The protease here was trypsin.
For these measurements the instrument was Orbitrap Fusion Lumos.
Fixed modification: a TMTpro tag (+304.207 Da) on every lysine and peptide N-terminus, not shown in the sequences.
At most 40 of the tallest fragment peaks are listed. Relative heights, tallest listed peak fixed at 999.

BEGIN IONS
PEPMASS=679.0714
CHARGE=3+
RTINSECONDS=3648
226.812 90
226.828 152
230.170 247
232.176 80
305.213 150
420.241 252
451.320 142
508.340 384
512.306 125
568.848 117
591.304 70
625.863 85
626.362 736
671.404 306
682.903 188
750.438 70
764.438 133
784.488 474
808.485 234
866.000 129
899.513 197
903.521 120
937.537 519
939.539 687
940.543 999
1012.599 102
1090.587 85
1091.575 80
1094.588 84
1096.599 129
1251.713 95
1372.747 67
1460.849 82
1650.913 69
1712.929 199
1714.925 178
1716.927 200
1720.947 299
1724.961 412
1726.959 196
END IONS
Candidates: {"DGNKLDLYGK": "99%"}
Molecular formula: C73[13C]21H154N16[15N]6O26
Cleavages seen: 8 of 9
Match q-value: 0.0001
Observed mass: 2034.192 Da
What each peak is: cleaved tag = 305.21 | b1 = 420.24 | y1 = 451.32 | y2 = 508.34 | b4++ = 512.31 | b5++ = 568.85 | b3 = 591.30 | b6++ = 626.36 | y3 = 671.40 | b7++ = 682.90 | b8++ = 764.44 | y4 = 784.49 | y9++ = 808.49 | y5 = 899.51 | y6 = 1012.60 | b6 = 1251.71